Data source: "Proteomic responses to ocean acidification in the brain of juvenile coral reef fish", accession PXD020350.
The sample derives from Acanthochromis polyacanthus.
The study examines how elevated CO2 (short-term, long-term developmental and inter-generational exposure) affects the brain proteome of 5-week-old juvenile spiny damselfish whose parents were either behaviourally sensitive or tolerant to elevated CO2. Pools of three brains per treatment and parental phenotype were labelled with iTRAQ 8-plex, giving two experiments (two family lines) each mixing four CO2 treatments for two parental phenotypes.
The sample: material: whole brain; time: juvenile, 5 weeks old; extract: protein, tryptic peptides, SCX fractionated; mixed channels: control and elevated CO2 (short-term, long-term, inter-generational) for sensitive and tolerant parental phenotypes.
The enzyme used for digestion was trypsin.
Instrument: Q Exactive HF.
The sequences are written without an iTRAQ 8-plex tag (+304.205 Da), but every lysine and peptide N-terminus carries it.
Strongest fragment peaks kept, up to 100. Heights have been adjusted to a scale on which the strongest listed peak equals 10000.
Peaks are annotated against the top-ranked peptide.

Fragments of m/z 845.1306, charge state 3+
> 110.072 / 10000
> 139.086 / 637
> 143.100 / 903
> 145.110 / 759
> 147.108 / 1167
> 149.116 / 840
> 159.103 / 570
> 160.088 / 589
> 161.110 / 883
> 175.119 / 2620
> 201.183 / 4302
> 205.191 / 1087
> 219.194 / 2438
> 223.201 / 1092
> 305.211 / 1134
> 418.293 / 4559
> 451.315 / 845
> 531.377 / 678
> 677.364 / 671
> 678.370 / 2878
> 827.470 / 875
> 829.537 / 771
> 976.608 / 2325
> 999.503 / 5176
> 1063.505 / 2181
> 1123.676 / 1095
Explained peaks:
110.072  H immonium
175.119  y1+
305.211  intact tag
418.293  b1+
531.377  b2+
829.537  b6+
976.608  b7+
999.503  y9-CH4SO+
1063.505  y9+
1123.676  b8+
Sequence: LLGLAGFFPLHPM(+15.99)TLTEAER (prob. 90%)
Mods: oxidation on M13 | Elemental formula: C110[13C]7H185N28[15N]O31S | Mass error: -0.7 ppm | Share of listed intensity explained: 60% | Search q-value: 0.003 | Source protein: Small ribosomal subunit protein bS16m (A0A3Q1EZ99) | Residues: 92-111 | Measured neutral mass: 2532.370 Da | Residues whose order the peaks leave open: G3-G6, P9-H11, P12-E19